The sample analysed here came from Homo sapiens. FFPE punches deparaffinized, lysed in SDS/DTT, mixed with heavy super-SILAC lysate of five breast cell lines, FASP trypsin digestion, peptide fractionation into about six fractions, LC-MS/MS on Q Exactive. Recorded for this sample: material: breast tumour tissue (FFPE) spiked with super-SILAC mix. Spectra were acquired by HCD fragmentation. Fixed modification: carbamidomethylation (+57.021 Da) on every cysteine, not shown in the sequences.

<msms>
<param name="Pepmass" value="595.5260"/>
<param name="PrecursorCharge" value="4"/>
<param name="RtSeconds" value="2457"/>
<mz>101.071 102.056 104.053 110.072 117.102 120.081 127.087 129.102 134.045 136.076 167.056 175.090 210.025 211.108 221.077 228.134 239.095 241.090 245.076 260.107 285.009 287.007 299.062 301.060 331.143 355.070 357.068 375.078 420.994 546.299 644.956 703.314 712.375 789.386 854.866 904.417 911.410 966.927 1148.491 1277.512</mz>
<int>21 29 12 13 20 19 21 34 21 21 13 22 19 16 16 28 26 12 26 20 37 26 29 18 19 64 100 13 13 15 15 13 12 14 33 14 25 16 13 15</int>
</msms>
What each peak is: 134.045 (y1) | 546.299 (y4) | 789.386 (y6) | 904.417 (y7) | 1148.491 (y9) | 1277.512 (y10) | 703.314 (y11++) | 854.866 (y14++) | 911.410 (y15++) | 228.134 (b2) | 245.076 (y2-NH3) | 966.927 (y16-NH3++) | 211.108 (b2-NH3) | 331.143 (internal QAM) | 101.071 (immonium Q) | 102.056 (immonium E) | 104.053 (immonium M)
Top candidate: VQAMQISSEKEEDDNEKRQD (prob. 99%)
Error: +3.9 ppm
Bonds covered: 10 of 19
From protein: Protein CDV3 homolog (CDV3, Q9UKY7)
Protein positions: 100-119
Organism: Homo sapiens
Precursor neutral mass: 2378.075 Da
Order taken from the database: V1-Q2, A3-Q5, S7-E9, E12-D13, N15-E16, K17-Q19